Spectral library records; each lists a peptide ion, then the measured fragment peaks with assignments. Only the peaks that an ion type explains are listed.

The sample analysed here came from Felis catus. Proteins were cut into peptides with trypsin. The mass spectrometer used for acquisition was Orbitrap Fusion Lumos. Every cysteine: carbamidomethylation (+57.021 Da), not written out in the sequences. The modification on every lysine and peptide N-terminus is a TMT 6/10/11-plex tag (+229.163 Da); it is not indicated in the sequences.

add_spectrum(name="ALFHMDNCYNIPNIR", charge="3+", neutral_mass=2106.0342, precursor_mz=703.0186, mz=[110.071, 120.080, 136.075, 175.118, 212.102, 230.170, 301.207, 349.713, 414.291, 472.745, 482.272, 499.298, 529.767, 561.358, 609.784, 612.383, 698.417, 726.425, 748.334, 889.488, 1049.507, 1163.556, 1278.583], intensity=[75, 22, 24, 56, 22, 100, 21, 36, 33, 32, 14, 55, 32, 78, 19, 15, 30, 22, 19, 20, 13, 17, 24], ann=["imm. H", "imm. F", "imm. Y", "y1", "PN internal", "cleaved tag", "b1", "b4(2+)", "b2", "b6(2+)", "y4-NH3", "y4", "b7(2+)", "b3", "b8(2+)", "y5", "b4", "y6", "b10(2+)", "y7", "y8", "y9", "y10"])
Est. probability: 99%

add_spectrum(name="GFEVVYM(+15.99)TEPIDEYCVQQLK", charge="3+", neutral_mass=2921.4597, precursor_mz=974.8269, mz=[120.080, 136.075, 230.170, 326.170, 376.275, 489.359, 563.302, 617.417, 662.370, 728.448, 745.474, 761.438, 924.504, 1004.571, 1167.643, 1237.629, 1301.620], intensity=[21, 35, 96, 29, 95, 34, 27, 24, 63, 17, 45, 100, 44, 40, 19, 20, 23], ann=["imm. F", "imm. Y", "cleaved tag", "PID internal", "y1", "y2", "b3", "y3", "b4", "y4-NH3", "y4", "b5", "b6", "y6", "y7", "b9-CH4SO", "b9"])
Est. probability: 99%

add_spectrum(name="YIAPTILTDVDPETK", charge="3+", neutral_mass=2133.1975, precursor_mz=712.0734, mz=[181.096, 187.107, 189.087, 197.128, 199.107, 215.102, 215.138, 217.081, 227.102, 230.169, 312.155, 316.149, 330.165, 343.207, 352.212, 376.275, 393.232, 431.177, 477.322, 506.316, 577.353, 588.353, 606.364, 674.402, 685.407, 703.417, 747.456, 757.442, 775.453, 818.443, 860.541, 870.524, 888.536, 917.511, 1001.621, 1032.538, 1133.589, 1217.692, 1431.788], intensity=[3, 2, 2, 3, 5, 2, 3, 4, 5, 15, 4, 2, 3, 4, 18, 19, 8, 2, 29, 16, 42, 4, 14, 2, 5, 100, 3, 31, 49, 22, 8, 9, 45, 6, 10, 6, 5, 8, 4], ann=["PT-H2O internal", "DV-CO internal", "TD-CO internal", "TI-H2O internal", "PT internal", "DV internal", "TI internal", "TD internal", "PE internal", "cleaved tag", "VDP internal", "TDV internal", "LTD internal", "y4-H2O(2+)", "y4(2+)", "y1", "b1", "TDVD internal", "y2", "b2", "b3", "y3-H2O", "y3", "b4", "y4-H2O", "y4", "a5", "b5-H2O", "b5", "y5", "a6", "b6-H2O", "b6", "y6", "b7", "y7", "y8", "b9", "b11"])
Est. probability: 99%